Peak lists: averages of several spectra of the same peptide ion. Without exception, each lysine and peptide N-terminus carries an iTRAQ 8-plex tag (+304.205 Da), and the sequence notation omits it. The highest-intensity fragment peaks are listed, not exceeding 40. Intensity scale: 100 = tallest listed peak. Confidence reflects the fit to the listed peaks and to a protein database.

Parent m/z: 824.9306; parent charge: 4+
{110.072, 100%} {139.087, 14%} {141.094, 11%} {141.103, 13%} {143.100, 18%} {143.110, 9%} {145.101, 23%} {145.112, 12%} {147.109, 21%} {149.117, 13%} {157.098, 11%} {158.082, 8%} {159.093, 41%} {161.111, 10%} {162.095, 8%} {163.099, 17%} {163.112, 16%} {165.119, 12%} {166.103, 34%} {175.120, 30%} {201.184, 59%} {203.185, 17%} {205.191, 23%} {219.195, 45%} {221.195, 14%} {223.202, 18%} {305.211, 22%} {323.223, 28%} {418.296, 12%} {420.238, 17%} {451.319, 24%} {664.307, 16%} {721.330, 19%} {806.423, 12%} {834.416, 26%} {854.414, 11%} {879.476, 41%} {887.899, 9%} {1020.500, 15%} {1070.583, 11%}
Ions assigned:
- 175.12: y1
- 879.48: y7
- 1070.58: y16^2
- 420.24: b1
- 664.31: b3
- 721.33: b4
- 834.42: b5
- 1020.50: b6
- 806.42: a5
- 110.07: imm H
- 159.09: imm W
- 305.21: intact tag
First choice: DEN[+0.9840]GIWHGEETEAVLKPEIVHER
Confidence: 90%
Molecular formula: C131[13C]14H226N38[15N]2O47
Calculated monoisotopic mass: 3295.6934 Da
Explained intensity: 41%
Bond coverage: 8 of 22
Residues the ladder does not order: E2-N3, G8-K16, P17-E22

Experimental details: Sampled organism(s): Escherichia coli. Tandem mass spectra were obtained by HCD.